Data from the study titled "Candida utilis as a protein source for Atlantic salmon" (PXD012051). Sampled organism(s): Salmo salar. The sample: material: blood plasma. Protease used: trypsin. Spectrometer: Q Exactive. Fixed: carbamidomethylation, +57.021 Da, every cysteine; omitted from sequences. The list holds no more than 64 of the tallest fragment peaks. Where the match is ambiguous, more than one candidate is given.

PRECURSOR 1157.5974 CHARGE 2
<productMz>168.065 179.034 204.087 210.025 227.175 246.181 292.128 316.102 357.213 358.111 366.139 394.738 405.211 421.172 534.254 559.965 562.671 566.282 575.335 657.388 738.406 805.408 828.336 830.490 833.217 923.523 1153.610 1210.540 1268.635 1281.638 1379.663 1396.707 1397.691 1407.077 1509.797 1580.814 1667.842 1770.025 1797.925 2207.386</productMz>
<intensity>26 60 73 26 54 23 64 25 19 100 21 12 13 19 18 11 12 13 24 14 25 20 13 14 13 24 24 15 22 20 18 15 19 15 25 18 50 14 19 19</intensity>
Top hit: LLYQESALQDTEGKYTVEVK [very high]
PTMs: none
Molecular formula: C103H164N24O36
Theoretical neutral mass: 2313.1740 Da
Backbone bonds with an ion: 11 of 19
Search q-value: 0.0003
Neutral mass: 2313.180 Da
Order not shown by the fragments: Y3-E5, T11-E12, G13-K14, T16-E18, V19-K20
Marked peaks: b2+ = 227.175, y15+ = 1667.842, y6+ = 738.406, y5+ = 575.335, y8+ = 923.523, y10+ = 1153.610, y2+ = 246.181, y11+ = 1268.635, b7+ = 805.408, y3-H2O+ = 357.213, int YQE = 421.172, y12-NH3+ = 1379.663, int LYQE = 534.254, y14+ = 1580.814, y12+ = 1396.707, int LYQ = 405.211